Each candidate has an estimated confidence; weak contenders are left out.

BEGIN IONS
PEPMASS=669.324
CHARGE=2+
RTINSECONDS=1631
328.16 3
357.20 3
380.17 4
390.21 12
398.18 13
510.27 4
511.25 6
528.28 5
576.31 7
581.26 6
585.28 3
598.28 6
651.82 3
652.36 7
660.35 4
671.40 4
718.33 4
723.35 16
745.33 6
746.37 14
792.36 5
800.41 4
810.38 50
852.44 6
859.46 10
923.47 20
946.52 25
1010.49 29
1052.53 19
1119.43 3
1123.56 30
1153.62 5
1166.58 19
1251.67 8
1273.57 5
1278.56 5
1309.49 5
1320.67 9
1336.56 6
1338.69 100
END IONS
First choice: GNK[Formyl]SISM[Oxidation]SVAGSR, probable
Chemical formula: C52H92N18O21S; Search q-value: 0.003
What each peak is:
- b3, 328.16
- y4, 390.21
- b5-H2O, 510.27
- b5-NH3, 511.25
- b5, 528.28
- y6, 576.31
- b6-NH3, 598.28
- y7, 723.35
- b7-NH3, 745.33
- y8-H2O, 792.36
- y8, 810.38
- y9-CH4SO, 859.46
- y9, 923.47
- y10, 1010.49
- y11, 1166.58

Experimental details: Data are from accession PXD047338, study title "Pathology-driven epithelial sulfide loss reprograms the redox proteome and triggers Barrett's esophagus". The sample originates from Homo sapiens. Conditions of this sample: material: esophageal biopsy. The proteins underwent trypsin digestion. Acquisition was done on timsTOF Pro 2.